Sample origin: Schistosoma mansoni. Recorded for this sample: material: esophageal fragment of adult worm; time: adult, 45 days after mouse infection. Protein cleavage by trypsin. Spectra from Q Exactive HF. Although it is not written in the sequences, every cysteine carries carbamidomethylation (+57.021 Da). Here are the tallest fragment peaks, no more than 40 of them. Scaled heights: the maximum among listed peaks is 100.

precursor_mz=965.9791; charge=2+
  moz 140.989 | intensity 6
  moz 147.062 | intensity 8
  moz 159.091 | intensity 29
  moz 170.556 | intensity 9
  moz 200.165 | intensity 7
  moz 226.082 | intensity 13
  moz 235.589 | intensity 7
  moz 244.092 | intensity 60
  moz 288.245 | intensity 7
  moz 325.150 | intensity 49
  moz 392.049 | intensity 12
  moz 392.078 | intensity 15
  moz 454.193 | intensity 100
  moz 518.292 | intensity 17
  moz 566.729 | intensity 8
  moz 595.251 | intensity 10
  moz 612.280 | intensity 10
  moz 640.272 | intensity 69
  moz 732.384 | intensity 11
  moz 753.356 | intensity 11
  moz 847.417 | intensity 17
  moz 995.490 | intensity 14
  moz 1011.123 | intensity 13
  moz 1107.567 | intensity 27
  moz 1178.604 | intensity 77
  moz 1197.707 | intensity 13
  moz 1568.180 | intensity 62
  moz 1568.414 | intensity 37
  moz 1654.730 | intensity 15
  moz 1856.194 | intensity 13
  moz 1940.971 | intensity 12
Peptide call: (pyro)-QVNEWIALFDVDKDQK
Certainty: secure, 98%
Chemical formula: C88H131N21O28
Explained intensity: 65%
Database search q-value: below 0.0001
Measured neutral mass: 1929.944 Da
Labelled peaks:
  moz 140.989 | intensity 6 | assignment unassigned
  moz 147.062 | intensity 8 | assignment unassigned
  moz 159.091 | intensity 29 | assignment imm. W
  moz 170.556 | intensity 9 | assignment unassigned
  moz 200.165 | intensity 7 | assignment unassigned
  moz 226.082 | intensity 13 | assignment internal NE-H2O
  moz 235.589 | intensity 7 | assignment unassigned
  moz 244.092 | intensity 60 | assignment internal NE
  moz 288.245 | intensity 7 | assignment unassigned
  moz 325.150 | intensity 49 | assignment b3
  moz 392.049 | intensity 12 | assignment unassigned
  moz 392.078 | intensity 15 | assignment unassigned
  moz 454.193 | intensity 100 | assignment b4
  moz 518.292 | intensity 17 | assignment y4
  moz 566.729 | intensity 8 | assignment unassigned
  moz 595.251 | intensity 10 | assignment unassigned
  moz 612.280 | intensity 10 | assignment a5
  moz 640.272 | intensity 69 | assignment b5
  moz 732.384 | intensity 11 | assignment y6
  moz 753.356 | intensity 11 | assignment b6
  moz 847.417 | intensity 17 | assignment y7
  moz 995.490 | intensity 14 | assignment unassigned
  moz 1011.123 | intensity 13 | assignment unassigned
  moz 1107.567 | intensity 27 | assignment y9
  moz 1178.604 | intensity 77 | assignment y10
  moz 1197.707 | intensity 13 | assignment unassigned
  moz 1568.180 | intensity 62 | assignment unassigned
  moz 1568.414 | intensity 37 | assignment unassigned
  moz 1654.730 | intensity 15 | assignment unassigned
  moz 1856.194 | intensity 13 | assignment unassigned
  moz 1940.971 | intensity 12 | assignment unassigned